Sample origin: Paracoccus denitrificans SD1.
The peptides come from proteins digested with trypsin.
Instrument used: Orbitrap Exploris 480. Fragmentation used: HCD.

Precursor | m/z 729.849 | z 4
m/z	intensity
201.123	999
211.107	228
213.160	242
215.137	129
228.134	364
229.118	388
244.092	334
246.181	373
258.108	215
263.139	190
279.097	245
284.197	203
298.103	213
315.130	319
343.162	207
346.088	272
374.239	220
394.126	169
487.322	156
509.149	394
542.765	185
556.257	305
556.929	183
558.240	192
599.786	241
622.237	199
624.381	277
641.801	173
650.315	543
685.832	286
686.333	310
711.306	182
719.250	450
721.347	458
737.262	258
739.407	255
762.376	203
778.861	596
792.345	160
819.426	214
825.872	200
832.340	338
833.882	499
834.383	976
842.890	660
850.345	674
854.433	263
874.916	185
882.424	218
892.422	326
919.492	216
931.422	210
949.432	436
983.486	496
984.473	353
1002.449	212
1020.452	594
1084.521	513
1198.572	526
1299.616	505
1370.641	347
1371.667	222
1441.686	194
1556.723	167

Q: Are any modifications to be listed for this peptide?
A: No modification to report.

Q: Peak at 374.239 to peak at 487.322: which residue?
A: They sit 113.083 apart, and that matches leucine or isoleucine (L/I) (residue mass 113.084).

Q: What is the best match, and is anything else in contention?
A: EVYDDDLVALVQDAATNTEDDHLQVK [very high]

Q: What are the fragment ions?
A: {"a2": 201.123, "b2-18": 211.107, "int. LV": 213.160, "int. VQ": 228.134, "b2": 229.118, "int. QD": 244.092, "y2": 246.181, "int. DAA": 258.108, "int. VY": 263.139, "int. YD": 279.097, "int. LVA": 284.197, "int. QDA": 315.130, "int. VQD": 343.162, "int. DDD": 346.088, "y3": 374.239, "int. YDD": 394.126, "y4": 487.322, "int. YDDD": 509.149, "y9^2": 542.765, "y10^2": 599.786, "b5": 622.237, "y5": 624.381, "y11-17^2": 641.801, "y11^2": 650.315, "y12^2": 685.832, "y12^2+i": 686.333, "b6-18": 719.250, "y13^2": 721.347, "b6": 737.262, "y6": 739.407, "y14^2": 778.861, "b7-18": 832.340, "y15-18^2": 833.882, "y15-17^2": 834.383, "y15^2": 842.890, "b7": 850.345, "y7": 854.433, "y16^2": 892.422, "y8": 983.486, "y18^2": 984.473, "b9-18": 1002.449, "b9": 1020.452, "y9": 1084.521, "y10": 1198.572, "y11": 1299.616, "y12": 1370.641, "y13": 1441.686, "y14": 1556.723}